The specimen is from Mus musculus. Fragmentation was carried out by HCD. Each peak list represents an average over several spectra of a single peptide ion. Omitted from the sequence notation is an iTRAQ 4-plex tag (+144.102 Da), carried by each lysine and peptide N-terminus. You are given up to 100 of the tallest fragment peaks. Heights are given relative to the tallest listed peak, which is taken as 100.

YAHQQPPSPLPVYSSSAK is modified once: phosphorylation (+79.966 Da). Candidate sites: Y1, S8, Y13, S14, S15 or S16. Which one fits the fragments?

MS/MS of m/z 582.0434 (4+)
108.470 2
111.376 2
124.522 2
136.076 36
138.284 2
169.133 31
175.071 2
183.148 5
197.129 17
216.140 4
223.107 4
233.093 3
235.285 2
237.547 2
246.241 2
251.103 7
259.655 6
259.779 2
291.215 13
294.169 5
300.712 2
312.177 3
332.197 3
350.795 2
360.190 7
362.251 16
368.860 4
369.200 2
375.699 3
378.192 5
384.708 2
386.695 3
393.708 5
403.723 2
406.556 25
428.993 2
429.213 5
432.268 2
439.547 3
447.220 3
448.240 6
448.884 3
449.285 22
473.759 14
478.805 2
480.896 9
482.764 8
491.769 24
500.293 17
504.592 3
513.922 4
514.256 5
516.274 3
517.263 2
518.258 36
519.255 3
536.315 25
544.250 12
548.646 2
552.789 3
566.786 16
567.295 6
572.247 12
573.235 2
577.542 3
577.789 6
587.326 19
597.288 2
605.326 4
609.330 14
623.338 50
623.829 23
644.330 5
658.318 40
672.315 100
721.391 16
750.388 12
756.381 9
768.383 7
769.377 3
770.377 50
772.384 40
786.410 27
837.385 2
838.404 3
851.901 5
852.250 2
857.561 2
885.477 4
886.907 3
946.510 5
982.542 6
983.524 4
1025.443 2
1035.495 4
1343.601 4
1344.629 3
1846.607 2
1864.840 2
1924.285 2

S8 accounts for b10++ at 672.315, b12++ at 770.377 and y6 at 786.410, which Y13 cannot do. The ion evidence from b10++ at 672.315, b12++ at 770.377 and y6 at 786.410 matches a modified S8 and not a modification on S14. Fits S8, not Y1: b5++ at 386.695, b4 at 644.330 and b5 at 772.384. Localized to S8: YAHQQPPS[Phospho]PLPVYSSSAK.

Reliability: 0.99
Assigned peaks:
291.215: y1
362.251: y2
449.285: y3
536.315: y4
312.177: y5++
786.410: y6
393.708: y6++
885.477: y7
491.769: y8++
516.274: b3
644.330: b4
772.384: b5
386.695: b5++
672.315: b10++
770.377: b12++
851.901: b13++
216.140: y3-H2O++
259.655: y4-H2O++
769.377: y6-NH3
384.708: y6-H2O++
482.764: y8-H2O++
518.258: b8-H3PO4++
566.786: b9-H3PO4++
721.391: b12-H3PO4++
886.907: b14-NH3++
577.542: p-H2O++++
577.789: p-NH3++++
169.133: int(PV-CO)
175.071: int(SS)
197.129: int(PV)
223.107: int(YS-CO)
233.093: int(YS-H2O)
251.103: int(YS)
360.190: int(PVY)
447.220: int(PVYS)
572.247: int(PPS[Phospho]PL)
136.076: imm(Y)
567.295: b9-H3PO4++ isotope